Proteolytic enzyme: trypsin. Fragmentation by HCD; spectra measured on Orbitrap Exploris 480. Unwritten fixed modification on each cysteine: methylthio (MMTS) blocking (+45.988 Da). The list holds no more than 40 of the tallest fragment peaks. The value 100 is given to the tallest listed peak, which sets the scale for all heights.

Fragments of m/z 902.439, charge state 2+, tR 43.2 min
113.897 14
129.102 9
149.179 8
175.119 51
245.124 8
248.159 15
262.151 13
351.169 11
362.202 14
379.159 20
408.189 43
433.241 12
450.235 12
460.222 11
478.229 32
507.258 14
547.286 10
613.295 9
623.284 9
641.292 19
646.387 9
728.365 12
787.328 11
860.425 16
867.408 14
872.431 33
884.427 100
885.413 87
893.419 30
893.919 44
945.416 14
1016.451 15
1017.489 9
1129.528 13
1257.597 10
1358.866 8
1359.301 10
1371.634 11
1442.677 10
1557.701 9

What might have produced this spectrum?
GREEWESAALQNANTK 0.99

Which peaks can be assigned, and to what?
129.102 (y1-H2O), 248.159 (y2), 362.202 (y3), 433.241 (y4), 547.286 (y5), 787.328 (b6), 893.419 (precursor-H2O++), 893.919 (precursor-NH3++), 945.416 (b8), 1016.451 (b9), 1129.528 (b10), 1257.597 (b11), 1371.634 (b12), 1442.677 (b13)

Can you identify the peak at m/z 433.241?
That's y4 at m/z 433.241, in other words the last 4 residues (ANTK), charge 1+.

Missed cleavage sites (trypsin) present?
1 missed, following R2.

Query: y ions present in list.
y2, y3, y4 and y5.